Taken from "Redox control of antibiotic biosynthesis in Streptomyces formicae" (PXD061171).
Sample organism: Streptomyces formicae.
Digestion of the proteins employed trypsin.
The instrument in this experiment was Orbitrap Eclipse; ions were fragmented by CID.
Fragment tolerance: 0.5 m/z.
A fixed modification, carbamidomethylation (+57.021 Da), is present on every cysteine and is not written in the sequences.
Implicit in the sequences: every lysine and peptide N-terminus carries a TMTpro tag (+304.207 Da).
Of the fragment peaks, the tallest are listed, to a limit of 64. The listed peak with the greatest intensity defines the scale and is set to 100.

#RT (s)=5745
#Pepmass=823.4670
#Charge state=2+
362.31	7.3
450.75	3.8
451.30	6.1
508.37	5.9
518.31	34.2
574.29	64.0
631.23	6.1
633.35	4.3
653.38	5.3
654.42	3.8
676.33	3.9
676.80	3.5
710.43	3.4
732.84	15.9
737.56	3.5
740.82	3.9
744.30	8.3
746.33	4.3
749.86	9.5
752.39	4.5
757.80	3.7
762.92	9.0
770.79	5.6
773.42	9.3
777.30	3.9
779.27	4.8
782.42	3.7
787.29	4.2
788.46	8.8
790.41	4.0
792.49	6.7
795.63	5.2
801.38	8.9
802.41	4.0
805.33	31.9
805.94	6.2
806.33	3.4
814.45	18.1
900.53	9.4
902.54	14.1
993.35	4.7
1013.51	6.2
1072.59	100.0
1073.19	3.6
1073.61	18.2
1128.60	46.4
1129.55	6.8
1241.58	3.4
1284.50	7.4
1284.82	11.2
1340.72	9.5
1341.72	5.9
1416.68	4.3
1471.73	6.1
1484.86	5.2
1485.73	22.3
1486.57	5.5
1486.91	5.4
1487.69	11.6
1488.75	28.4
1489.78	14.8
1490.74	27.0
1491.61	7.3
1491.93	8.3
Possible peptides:
* GPDGIGVIDLVMR (0.99)
Formula: C66[13C]7H125N17[15N]2O21S | Monoisotopic mass: 1644.9194 Da | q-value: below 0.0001 | Precursor neutral mass: 1644.919 Da
Explained peaks: y4 (518.31); y5 (633.35); y6 (746.33); y8 (902.54); y9 2+ (508.37); y10 (1072.59); y12 (1284.82); b1 (362.31); b3 (574.29); b4 (631.23); b5 (744.30); b6 (801.38); b7 (900.53); b8 (1013.51); b9 (1128.60); b10 (1241.58); b11 (1340.72); b12 (1471.73); a6 (773.42); parent-H2O 2+ (814.45); b6 M+1 (802.41); b9 M+1 (1129.55); b11 M+1 (1341.72)